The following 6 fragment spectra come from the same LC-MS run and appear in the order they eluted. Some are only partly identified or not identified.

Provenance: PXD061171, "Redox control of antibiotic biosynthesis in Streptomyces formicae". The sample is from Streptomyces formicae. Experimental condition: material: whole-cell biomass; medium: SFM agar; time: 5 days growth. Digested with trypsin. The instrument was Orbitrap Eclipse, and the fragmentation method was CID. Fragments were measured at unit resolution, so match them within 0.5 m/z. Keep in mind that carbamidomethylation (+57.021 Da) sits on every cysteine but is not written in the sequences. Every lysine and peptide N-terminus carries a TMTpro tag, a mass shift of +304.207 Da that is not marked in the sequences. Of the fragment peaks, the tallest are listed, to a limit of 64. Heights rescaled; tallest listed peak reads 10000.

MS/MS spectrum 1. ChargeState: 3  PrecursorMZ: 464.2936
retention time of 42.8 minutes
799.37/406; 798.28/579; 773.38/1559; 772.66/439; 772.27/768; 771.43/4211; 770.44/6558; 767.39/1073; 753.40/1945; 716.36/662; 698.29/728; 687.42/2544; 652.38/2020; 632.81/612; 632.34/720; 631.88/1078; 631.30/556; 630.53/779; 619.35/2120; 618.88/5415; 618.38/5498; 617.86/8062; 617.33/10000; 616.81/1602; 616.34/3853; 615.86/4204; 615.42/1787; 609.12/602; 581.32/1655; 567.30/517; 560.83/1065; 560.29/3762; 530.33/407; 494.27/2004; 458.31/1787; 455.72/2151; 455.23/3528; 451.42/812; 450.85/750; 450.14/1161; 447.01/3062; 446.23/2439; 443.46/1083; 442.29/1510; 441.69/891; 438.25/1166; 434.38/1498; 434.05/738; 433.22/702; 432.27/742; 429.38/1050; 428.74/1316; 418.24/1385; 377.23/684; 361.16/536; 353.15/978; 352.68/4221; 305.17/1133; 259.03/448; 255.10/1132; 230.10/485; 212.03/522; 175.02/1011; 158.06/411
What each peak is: none
Best hit: unknown

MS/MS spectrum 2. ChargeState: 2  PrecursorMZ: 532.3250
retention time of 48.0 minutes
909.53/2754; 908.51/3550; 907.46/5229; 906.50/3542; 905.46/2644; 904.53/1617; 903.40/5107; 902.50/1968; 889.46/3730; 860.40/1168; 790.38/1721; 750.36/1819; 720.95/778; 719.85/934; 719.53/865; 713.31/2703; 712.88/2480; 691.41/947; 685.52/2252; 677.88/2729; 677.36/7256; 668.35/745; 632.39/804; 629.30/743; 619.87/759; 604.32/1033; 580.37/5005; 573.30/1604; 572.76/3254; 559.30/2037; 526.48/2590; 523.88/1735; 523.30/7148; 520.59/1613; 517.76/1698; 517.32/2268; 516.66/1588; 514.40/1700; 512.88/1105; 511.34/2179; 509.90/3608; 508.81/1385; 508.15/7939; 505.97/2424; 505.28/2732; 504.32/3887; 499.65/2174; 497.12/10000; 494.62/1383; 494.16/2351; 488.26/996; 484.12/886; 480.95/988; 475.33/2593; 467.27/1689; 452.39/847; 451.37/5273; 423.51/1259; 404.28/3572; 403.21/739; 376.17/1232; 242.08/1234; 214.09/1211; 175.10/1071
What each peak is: y1 175.10, y5 559.30, b1 376.17, b3 604.32, b4 691.41, b5 790.38, b6 889.46, parent-H2O 2+ 523.30
Best hit: AEVSVVR
Posterior probability: 0.65

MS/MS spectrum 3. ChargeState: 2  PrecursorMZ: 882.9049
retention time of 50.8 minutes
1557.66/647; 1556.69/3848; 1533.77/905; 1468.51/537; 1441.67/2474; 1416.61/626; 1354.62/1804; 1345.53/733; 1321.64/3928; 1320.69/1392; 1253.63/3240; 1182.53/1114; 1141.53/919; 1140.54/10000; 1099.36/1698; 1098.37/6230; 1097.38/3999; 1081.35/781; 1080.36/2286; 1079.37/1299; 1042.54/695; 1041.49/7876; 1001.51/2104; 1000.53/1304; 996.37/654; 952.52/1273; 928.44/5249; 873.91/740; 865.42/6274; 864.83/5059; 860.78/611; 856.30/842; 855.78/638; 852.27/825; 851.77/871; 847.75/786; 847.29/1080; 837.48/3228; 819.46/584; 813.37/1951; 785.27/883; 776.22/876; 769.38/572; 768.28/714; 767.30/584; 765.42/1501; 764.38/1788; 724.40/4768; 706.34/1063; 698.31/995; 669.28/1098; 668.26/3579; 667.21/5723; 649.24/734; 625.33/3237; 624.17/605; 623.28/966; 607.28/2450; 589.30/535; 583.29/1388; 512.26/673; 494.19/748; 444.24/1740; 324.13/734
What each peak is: none
Best hit: no confident match

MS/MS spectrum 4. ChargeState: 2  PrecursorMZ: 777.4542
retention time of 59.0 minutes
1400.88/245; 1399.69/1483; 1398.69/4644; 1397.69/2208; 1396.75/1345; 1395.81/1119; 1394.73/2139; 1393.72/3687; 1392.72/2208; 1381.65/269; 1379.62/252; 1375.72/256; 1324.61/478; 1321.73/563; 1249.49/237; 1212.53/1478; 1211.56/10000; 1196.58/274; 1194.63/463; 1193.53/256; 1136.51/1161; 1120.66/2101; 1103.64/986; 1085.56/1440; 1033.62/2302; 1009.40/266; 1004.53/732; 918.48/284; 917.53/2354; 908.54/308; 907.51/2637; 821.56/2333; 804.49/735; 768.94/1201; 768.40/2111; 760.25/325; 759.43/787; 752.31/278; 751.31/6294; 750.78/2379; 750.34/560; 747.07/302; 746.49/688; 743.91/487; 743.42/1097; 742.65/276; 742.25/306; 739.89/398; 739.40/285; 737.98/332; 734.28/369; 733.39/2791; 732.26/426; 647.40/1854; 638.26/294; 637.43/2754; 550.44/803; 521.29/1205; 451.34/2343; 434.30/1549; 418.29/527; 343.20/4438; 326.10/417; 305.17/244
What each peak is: none
Best hit: no peptide assigned

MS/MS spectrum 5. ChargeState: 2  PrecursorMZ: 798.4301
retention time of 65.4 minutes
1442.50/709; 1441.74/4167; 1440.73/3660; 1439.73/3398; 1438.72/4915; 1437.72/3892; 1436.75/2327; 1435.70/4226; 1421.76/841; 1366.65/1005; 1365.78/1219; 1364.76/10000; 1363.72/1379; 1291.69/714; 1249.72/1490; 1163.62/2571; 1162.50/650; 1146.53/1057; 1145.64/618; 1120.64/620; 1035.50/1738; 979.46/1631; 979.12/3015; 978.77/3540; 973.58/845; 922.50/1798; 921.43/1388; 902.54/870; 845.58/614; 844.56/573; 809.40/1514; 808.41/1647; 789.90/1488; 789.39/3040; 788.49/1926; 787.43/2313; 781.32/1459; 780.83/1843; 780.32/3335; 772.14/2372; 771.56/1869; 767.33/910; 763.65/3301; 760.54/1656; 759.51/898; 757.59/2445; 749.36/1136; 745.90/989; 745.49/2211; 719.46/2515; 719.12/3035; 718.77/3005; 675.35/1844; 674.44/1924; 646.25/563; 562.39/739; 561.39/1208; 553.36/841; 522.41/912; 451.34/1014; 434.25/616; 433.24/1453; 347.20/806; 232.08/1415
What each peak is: none
Best hit: unassigned

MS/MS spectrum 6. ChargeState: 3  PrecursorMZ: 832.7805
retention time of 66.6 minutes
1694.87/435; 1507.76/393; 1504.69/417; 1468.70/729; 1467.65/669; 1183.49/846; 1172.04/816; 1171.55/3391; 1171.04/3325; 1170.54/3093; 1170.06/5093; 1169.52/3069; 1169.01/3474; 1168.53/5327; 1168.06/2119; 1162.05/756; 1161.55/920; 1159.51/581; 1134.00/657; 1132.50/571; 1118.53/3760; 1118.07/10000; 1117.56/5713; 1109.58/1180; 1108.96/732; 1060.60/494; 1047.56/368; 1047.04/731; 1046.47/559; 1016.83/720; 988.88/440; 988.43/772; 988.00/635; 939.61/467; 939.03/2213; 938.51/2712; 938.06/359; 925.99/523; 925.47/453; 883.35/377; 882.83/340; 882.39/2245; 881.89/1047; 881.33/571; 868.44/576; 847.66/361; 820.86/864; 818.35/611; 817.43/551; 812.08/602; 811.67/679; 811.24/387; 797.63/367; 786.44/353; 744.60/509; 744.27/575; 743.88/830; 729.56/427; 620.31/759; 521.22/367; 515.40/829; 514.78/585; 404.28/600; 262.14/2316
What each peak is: none
Best hit: none found